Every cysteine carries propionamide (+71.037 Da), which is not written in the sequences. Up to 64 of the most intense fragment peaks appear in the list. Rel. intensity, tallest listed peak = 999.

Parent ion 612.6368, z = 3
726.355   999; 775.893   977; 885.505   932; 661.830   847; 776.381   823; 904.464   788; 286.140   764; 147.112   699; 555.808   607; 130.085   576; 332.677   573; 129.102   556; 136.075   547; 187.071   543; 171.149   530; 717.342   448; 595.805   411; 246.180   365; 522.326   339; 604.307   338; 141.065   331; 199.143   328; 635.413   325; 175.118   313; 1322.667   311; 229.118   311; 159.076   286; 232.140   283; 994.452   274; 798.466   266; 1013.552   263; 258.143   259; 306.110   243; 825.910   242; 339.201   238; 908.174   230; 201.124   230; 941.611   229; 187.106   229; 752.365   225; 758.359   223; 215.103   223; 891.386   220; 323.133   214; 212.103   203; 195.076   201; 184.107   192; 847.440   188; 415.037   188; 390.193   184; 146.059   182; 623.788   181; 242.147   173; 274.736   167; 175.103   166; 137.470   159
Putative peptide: ADVVESW(+31.99)IGEKENSLK
Reliability: about even, 40%
Other possibilities: none close
Observed mass: 1834.889 Da
What each peak is: 726.355 y12++, 775.893 y13++, 661.830 y11++, 904.464 y8+, 286.140 b3+, 147.112 y1+, 130.085 y1-NH3+, 129.102 y1-H2O+, 187.071 b2+, 717.342 y12-H2O++, 1322.667 y11+, 159.076 a2+, 258.143 a3+, 847.440 y7+

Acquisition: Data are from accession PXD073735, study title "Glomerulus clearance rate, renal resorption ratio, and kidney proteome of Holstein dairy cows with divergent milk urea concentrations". Material from Bos taurus was analysed. Experimental condition: strain: German Holstein; material: kidney cortex and medulla; medium: total mixed ration, 15% crude protein. Enzymatic digestion was performed using trypsin. Mass spectrometer used: Q Exactive HF.